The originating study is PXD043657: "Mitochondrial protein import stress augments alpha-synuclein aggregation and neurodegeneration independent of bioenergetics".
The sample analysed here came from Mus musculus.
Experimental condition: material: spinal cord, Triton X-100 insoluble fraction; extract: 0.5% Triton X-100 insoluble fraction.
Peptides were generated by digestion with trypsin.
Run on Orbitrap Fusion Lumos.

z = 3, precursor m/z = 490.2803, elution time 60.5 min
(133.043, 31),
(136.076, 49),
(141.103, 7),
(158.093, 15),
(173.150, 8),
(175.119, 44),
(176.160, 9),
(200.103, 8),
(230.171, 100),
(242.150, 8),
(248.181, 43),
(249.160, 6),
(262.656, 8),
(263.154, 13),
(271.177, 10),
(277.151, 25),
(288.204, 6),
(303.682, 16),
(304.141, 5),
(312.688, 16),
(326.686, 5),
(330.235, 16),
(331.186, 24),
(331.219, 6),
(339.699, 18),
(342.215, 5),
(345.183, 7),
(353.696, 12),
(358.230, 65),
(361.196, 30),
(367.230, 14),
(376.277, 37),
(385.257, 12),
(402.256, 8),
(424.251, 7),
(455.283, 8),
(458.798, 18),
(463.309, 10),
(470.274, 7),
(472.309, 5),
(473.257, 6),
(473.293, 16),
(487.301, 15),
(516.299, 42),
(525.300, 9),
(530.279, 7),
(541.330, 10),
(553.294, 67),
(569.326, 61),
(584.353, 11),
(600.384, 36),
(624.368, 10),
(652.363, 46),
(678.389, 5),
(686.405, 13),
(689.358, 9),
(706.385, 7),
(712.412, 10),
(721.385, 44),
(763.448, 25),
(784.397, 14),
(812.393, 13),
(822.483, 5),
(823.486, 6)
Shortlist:
1) (tmt)-QPNHYLQALR (firm, 99%)
Formula: C63[13C]4H106N19[15N]O17
Monoisotopic mass: 1467.8149 Da
Backbone bonds with an ion: 8 of 9
Stretches of unproven order: Q7-A8
Peak assignments:
136.076 → imm(Y)
158.093 → y1-NH3
175.119 → y1
230.171 → whole tag
271.177 → y2-NH3
288.204 → y2
330.235 → a1
342.215 → y3-NH3
345.183 → b4-NH3^2
353.696 → b4^2
358.230 → b1
455.283 → b2
470.274 → y4-NH3
487.301 → y4
541.330 → a3
569.326 → b3
600.384 → y5
678.389 → a4
689.358 → b4-NH3
706.385 → b4
763.448 → y6